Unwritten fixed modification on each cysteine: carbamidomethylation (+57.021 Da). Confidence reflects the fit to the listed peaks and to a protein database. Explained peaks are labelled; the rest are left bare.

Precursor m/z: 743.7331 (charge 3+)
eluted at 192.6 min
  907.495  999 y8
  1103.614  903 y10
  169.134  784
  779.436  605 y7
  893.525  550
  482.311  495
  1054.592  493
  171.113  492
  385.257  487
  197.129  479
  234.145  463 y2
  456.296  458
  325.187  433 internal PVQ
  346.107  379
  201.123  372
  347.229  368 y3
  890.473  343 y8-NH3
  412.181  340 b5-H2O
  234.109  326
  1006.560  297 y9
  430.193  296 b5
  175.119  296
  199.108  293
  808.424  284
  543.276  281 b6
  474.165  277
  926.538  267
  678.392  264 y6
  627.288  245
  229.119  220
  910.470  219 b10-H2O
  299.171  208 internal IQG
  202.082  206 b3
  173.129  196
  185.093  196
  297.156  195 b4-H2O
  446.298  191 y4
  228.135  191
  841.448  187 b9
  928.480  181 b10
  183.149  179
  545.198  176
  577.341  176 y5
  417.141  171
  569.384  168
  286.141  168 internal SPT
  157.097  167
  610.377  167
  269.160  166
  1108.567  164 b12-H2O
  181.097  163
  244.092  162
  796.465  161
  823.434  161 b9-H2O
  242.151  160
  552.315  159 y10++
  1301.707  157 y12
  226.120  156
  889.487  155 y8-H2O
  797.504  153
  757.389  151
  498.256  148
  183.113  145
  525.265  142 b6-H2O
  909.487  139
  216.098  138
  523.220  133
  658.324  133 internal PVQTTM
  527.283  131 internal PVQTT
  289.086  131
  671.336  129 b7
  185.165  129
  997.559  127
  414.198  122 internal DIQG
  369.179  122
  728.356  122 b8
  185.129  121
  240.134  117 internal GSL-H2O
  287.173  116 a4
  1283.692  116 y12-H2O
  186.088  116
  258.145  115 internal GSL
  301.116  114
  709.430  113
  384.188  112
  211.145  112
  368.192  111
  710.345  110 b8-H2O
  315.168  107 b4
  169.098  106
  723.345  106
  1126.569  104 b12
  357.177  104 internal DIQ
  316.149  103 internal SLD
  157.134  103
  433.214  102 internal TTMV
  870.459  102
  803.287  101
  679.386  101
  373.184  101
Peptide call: GGSLDIQGLSPTPVQTTMVLSK
P(correct): 0.99
Modifications: none
Elemental formula: C96H165N25O33S
Calculated mass: 2228.1722 Da
Bond coverage: 17 of 21

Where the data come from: The sample is from Homo sapiens. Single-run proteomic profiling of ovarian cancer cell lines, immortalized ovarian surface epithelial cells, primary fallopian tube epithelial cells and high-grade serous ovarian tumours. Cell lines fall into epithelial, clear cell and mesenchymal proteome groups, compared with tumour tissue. Experimental condition: material: cell line; strain: OVCAR3. Enzyme used for proteolysis: trypsin. The fragments were produced by HCD.